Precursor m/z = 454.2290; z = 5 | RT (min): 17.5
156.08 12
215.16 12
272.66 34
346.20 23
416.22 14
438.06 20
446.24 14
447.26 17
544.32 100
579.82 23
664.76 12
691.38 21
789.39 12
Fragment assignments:
mz,ion
544.32,y5
272.66,y5 2+
346.20,y6 2+
579.82,y11 2+
691.38,y6
447.26,y4
446.24,y8 2+
Plausible peptides:
  TNTKESSSHHPGIAEFPSRGK: 90%
Intensity explained: 74%
Bond coverage: 5 of 20
Source protein: Fibrinogen alpha chain (FGA, P02671)
Residues: 555-575
Precursor neutral mass: 2266.109 Da
Order taken from the database: T1-H10, P11-I13, A14-E15, S18-K21

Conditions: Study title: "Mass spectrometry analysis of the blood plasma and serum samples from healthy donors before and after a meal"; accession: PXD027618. Organism: Homo sapiens. The sample: material: blood serum; clinical group: healthy; extract: endogenous peptides (below 10 kDa ultrafiltrate, C18 desalted). Enzyme field: none; sample not digested. Instrument used: Q Exactive HF.